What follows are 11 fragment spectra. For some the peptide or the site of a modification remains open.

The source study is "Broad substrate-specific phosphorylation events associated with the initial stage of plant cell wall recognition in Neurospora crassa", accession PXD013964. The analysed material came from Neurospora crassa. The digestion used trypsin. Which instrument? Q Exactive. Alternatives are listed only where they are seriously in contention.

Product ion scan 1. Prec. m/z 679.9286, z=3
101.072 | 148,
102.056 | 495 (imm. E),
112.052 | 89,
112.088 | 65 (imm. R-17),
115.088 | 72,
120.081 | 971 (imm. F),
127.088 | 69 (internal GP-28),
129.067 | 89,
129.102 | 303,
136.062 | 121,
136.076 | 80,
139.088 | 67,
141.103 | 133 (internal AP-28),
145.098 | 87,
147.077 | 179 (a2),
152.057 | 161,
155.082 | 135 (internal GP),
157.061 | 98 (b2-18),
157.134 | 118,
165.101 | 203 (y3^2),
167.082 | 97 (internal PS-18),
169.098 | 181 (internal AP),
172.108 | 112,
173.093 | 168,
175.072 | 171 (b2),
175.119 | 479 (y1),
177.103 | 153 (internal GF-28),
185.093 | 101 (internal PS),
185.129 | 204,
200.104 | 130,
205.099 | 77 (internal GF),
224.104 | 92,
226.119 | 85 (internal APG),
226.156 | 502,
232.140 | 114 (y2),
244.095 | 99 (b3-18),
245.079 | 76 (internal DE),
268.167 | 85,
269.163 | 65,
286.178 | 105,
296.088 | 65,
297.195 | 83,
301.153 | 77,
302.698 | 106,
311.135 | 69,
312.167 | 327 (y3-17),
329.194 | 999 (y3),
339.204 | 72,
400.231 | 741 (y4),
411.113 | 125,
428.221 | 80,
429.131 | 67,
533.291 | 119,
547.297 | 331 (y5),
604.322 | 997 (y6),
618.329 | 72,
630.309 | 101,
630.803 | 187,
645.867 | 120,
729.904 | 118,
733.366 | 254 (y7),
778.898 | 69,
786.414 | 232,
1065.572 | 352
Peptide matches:
  SSSGPSFES[Phospho]DDEEGFAPGR - 40%
  SSSGPS[Phospho]FESDDEEGFAPGR - 25%
  SSS[Phospho]GPSFESDDEEGFAPGR - 15%
  something else - 20%

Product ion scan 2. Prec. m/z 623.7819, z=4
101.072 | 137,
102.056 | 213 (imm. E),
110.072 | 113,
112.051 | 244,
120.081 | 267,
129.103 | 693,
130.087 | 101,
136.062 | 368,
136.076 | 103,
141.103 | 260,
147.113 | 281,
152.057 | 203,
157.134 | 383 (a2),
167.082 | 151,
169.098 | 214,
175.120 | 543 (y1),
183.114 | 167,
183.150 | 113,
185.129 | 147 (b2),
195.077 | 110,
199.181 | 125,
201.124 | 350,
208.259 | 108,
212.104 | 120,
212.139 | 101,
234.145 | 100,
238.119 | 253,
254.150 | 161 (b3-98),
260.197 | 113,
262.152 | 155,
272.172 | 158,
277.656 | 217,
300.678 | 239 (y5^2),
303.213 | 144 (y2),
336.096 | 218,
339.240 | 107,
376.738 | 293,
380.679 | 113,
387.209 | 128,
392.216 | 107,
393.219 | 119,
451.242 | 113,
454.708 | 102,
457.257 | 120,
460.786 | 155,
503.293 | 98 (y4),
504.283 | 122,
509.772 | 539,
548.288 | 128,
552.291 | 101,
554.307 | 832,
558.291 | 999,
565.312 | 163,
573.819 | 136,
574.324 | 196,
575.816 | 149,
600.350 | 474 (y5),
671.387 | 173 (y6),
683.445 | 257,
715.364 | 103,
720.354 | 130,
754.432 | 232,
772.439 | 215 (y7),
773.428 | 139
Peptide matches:
  ALS[Phospho]LASTKGGSS[Phospho]DAENATAPAEKR - 15%
  ALS[Phospho]LASTKGGS[Phospho]SDAENATAPAEKR - 10%
  ALS[Phospho]LAS[Phospho]TKGGSSDAENATAPAEKR - 10%
  ALSLAS[Phospho]TKGGSS[Phospho]DAENATAPAEKR - 10%
  something else - 55%

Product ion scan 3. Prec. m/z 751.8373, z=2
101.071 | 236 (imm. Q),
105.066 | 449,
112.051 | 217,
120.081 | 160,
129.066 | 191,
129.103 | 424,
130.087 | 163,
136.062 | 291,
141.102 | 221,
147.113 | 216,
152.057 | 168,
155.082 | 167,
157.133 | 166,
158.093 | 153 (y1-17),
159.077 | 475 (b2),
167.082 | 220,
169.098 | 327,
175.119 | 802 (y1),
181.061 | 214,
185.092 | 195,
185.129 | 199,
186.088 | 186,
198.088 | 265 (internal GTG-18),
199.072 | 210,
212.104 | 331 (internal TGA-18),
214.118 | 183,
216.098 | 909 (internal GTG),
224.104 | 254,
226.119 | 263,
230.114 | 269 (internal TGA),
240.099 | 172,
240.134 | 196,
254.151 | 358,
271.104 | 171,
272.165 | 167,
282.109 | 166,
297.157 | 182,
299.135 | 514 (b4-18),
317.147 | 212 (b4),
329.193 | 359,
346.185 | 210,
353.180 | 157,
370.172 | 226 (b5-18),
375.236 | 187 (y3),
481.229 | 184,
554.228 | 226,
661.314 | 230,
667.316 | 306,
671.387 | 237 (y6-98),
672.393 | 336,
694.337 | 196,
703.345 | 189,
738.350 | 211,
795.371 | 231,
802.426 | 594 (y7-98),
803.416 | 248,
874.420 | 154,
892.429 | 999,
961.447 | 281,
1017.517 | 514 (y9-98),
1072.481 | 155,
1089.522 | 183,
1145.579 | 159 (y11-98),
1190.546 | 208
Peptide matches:
  TGTGASQMS[Phospho]LNSLR - 98%
Elemental formula: C56H100N19O25PS; Bond coverage: 4 of 13

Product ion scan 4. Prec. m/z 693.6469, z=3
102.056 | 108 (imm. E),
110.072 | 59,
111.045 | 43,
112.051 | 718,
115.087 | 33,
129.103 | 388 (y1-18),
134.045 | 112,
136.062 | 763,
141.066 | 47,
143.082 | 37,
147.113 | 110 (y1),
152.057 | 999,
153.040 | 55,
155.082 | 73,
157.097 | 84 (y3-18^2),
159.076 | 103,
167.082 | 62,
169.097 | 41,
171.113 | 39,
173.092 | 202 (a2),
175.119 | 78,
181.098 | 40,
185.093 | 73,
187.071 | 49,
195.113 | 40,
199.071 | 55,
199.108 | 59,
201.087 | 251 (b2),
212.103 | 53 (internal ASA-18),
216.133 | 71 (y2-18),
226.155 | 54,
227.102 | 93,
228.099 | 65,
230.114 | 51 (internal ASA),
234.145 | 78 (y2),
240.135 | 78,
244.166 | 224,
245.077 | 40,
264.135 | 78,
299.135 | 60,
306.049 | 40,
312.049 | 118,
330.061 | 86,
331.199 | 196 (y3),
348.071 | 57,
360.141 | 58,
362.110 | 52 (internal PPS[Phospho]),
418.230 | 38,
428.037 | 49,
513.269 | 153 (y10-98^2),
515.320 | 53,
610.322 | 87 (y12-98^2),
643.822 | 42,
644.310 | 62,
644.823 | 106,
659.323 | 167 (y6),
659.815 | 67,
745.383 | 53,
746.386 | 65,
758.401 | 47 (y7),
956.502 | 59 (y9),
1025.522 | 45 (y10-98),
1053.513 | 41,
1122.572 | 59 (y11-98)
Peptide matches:
  AESSASAASPPS[Phospho]PTVAQEPSK - 98%
Elemental formula: C83H136N23O37P; Bond coverage: 7 of 20

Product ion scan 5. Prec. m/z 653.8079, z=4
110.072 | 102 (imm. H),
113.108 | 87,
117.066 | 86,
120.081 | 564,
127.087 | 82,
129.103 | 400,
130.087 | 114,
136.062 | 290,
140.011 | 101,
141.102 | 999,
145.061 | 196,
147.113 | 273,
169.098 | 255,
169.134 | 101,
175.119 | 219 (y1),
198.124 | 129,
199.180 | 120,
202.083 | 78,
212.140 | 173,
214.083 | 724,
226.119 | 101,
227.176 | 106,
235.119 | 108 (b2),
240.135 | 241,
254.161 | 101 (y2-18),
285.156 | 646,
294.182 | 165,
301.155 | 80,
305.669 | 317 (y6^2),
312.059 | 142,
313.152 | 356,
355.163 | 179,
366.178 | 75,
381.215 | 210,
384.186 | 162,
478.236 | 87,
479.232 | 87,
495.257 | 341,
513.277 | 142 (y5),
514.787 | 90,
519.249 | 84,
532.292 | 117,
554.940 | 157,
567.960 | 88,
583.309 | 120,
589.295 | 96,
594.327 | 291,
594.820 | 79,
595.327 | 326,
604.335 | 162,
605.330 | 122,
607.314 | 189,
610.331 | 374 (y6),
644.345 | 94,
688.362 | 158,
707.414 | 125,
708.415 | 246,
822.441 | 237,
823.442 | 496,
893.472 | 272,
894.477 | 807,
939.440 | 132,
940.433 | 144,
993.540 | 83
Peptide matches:
  HPPQT[Phospho]PSGPSRPDTSSPPVPPSGPR - 50%
  HPPQTPS[Phospho]GPSRPDTSSPPVPPSGPR - 5%
  something else - 45%

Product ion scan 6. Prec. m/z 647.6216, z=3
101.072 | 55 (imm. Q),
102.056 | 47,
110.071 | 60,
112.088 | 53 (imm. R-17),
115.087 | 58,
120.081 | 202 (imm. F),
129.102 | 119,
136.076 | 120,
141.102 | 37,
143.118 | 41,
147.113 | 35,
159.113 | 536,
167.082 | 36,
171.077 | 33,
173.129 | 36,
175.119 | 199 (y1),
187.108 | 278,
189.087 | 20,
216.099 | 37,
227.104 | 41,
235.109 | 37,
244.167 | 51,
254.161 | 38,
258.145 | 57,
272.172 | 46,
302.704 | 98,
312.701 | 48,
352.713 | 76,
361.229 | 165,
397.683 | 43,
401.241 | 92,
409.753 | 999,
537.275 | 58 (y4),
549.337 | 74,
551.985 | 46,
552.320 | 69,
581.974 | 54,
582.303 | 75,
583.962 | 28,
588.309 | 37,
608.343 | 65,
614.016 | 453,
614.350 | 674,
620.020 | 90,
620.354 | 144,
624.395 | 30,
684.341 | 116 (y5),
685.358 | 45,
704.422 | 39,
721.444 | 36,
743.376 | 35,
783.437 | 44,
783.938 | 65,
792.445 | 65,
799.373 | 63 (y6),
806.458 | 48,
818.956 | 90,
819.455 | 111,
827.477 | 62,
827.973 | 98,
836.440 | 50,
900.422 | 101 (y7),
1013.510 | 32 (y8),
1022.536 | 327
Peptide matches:
  SRQSSNTS[Phospho]LTDFNTFR - 30%
  SRQSSNT[Phospho]SLTDFNTFR - 20%
  S[Phospho]RQSSNTSLTDFNTFR - 20%
  SRQSS[Phospho]NTSLTDFNTFR - 10%
  something else - 20%

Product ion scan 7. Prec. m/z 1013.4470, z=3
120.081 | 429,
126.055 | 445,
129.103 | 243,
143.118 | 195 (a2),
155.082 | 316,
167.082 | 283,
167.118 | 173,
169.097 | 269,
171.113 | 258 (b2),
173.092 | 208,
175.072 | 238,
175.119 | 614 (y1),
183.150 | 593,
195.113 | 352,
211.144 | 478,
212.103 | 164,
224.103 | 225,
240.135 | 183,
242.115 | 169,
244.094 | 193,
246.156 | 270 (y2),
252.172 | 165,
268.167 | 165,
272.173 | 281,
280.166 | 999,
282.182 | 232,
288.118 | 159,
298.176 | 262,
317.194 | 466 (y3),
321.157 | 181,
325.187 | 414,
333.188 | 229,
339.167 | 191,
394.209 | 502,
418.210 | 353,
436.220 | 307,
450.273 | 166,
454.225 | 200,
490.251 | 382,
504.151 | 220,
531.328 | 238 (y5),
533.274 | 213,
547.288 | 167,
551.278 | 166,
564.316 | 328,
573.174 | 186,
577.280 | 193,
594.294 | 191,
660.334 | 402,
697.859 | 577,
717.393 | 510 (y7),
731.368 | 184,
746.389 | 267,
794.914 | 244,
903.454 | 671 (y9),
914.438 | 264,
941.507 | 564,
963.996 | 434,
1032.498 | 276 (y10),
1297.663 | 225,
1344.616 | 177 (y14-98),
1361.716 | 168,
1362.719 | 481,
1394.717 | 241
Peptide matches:
  GLAGASNPALMAGGLDAEGS[Phospho]DAEGEGETLAAR - 60%
  GLAGAS[Phospho]NPALMAGGLDAEGSDAEGEGETLAAR - 30%

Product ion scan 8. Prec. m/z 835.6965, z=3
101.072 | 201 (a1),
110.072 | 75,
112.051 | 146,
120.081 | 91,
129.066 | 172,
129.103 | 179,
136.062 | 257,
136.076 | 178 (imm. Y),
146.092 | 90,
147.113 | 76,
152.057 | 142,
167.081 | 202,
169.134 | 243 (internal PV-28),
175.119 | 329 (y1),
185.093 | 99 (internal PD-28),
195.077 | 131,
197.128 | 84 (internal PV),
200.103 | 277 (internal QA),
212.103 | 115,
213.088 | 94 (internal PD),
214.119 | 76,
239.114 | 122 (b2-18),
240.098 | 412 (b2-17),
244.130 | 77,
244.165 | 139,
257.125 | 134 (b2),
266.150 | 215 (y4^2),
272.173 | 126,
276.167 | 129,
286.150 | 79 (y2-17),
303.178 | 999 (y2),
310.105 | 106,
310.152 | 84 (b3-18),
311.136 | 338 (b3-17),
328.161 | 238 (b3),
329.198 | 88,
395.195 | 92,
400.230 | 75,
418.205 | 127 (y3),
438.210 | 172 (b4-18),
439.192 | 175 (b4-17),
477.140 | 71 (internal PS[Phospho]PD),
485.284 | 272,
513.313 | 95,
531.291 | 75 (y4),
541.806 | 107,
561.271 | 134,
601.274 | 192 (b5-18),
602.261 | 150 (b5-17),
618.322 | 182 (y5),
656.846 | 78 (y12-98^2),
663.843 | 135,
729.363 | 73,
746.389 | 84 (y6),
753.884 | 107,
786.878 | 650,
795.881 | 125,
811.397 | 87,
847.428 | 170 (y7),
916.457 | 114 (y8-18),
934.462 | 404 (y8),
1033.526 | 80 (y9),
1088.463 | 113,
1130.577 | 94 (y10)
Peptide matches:
  QQAQYPS[Phospho]PDIS[Phospho]PVSTQSIDQR - 99%
Elemental formula: C99H159N29O43P2; Bond coverage: 12 of 20

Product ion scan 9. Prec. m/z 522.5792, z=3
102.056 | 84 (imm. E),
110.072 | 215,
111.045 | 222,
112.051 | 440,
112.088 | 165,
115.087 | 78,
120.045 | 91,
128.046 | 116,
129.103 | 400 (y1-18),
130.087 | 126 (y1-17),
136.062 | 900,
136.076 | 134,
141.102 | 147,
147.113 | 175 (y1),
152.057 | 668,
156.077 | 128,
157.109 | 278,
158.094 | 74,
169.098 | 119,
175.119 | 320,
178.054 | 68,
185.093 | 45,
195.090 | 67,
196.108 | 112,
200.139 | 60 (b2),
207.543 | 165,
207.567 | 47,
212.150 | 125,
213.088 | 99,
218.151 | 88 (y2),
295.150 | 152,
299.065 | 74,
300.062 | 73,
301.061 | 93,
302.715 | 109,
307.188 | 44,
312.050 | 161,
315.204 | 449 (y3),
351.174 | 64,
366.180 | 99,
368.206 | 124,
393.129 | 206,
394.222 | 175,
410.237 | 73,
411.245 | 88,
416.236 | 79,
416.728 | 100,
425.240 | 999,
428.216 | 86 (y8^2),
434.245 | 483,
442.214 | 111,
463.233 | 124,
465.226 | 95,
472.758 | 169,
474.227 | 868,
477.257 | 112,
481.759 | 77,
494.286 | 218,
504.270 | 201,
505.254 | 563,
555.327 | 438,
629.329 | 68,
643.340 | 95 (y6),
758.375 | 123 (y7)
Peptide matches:
  KASTVGS[Phospho]PDEAQPAK - 65%
  KAS[Phospho]TVGSPDEAQPAK - 15%
  KAST[Phospho]VGSPDEAQPAK - 10%

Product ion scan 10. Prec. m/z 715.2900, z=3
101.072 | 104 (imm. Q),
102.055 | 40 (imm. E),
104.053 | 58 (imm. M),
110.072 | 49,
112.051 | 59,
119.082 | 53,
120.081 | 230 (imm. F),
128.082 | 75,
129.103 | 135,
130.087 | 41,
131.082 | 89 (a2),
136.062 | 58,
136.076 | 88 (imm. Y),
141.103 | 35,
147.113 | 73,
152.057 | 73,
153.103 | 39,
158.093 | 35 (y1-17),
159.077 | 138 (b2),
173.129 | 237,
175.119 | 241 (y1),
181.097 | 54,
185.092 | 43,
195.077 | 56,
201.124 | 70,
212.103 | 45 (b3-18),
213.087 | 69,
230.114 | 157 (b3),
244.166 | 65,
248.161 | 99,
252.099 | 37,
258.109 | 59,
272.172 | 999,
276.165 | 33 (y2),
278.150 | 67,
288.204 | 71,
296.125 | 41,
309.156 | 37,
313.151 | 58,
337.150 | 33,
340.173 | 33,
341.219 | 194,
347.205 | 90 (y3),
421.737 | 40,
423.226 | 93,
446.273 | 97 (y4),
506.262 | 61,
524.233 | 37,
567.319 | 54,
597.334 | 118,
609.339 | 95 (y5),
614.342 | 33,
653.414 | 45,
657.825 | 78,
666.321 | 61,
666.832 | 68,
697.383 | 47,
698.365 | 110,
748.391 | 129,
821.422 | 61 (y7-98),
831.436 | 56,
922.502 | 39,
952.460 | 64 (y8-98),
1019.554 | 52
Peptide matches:
  SAASQEDNSGFMT[Phospho]EYVATR - 98%
Elemental formula: C85H131N24O37PS; Bond coverage: 7 of 18

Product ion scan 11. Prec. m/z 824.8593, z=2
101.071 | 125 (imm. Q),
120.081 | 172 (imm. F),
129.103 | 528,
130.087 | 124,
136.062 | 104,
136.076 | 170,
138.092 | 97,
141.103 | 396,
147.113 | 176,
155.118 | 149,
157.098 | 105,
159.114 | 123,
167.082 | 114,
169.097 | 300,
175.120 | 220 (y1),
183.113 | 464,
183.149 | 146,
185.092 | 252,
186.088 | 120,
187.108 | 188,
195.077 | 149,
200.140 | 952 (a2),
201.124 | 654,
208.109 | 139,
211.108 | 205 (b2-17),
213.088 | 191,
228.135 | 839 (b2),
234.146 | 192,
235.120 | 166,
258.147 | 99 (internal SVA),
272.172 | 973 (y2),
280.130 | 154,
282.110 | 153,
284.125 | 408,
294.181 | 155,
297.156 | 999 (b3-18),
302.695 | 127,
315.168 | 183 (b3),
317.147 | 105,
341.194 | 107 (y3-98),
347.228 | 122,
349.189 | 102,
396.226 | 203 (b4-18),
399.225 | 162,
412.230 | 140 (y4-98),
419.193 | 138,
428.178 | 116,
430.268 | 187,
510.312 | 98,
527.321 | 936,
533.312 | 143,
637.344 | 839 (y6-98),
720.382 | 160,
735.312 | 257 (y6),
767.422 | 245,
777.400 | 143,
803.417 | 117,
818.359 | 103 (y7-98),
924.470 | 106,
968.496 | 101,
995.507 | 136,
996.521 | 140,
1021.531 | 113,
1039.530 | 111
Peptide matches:
  NLSVAFTT[Phospho]PQAS[Phospho]PR - 85%
  NLSVAFT[Phospho]TPQAS[Phospho]PR - 10%
Elemental formula: C65H107N19O27P2; Bond coverage: 5 of 13